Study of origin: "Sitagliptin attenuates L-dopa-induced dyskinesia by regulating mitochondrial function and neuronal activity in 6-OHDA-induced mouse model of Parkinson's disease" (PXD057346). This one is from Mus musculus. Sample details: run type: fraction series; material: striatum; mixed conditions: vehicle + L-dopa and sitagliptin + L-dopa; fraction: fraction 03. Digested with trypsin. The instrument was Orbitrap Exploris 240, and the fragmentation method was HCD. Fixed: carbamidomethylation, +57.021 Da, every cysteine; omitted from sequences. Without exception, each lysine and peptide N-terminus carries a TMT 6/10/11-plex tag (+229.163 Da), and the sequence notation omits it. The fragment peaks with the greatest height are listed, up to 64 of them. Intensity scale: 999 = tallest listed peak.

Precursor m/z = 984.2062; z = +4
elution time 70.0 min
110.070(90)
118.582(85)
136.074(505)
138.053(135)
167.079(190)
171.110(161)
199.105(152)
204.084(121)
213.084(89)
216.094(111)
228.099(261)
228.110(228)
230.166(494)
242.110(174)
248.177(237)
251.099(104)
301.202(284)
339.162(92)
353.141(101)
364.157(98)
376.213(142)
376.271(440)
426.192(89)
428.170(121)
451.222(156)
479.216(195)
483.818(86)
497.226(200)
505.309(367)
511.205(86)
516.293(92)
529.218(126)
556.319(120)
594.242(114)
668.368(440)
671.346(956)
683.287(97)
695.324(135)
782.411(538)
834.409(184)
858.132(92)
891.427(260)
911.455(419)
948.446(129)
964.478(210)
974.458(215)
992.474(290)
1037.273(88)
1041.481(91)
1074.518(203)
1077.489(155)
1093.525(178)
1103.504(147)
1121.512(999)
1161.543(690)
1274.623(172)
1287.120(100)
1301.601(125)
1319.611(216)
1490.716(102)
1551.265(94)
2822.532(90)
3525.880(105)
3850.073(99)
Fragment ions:
m/z 376.271: y1
m/z 505.309: y2
m/z 668.368: y3
m/z 782.411: y4
m/z 911.455: y5
m/z 1074.518: y6
m/z 1161.543: y7
m/z 1274.623: y8
m/z 301.202: b1
m/z 556.319: b4
m/z 671.346: b5
m/z 834.409: b6
m/z 891.427: b7
m/z 992.474: b8
m/z 1121.512: b9
m/z 1319.611: b11
m/z 974.458: b8-18
m/z 1103.504: b9-18
m/z 1301.601: b11-18
m/z 964.478: a8
m/z 1093.525: a9
m/z 171.110: internal-PT-28
m/z 199.105: internal-PT
m/z 216.094: internal-SQ
m/z 242.110: internal-PSG
m/z 251.099: internal-SY
m/z 339.162: internal-PSGP
m/z 426.192: internal-PSGPS
m/z 428.170: internal-PGGTD
m/z 497.226: internal-PSGPSA
m/z 529.218: internal-PGGTDT
m/z 136.074: Y immonium
m/z 230.166: cleaved tag
ID: APASDYGTEPTPSGPSAPGGTDTTSQLSYENYEK
Match probability: 0.90
PTMs: only the fixed ones | Molecular formula: C164[13C]8H259N39[15N]2O64 | Theoretical neutral mass: 3932.8482 Da | Intensity explained: 72% | Bond coverage: 16 of 33 | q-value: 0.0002 | Taxon: Mus musculus | Observed mass: 3932.796 Da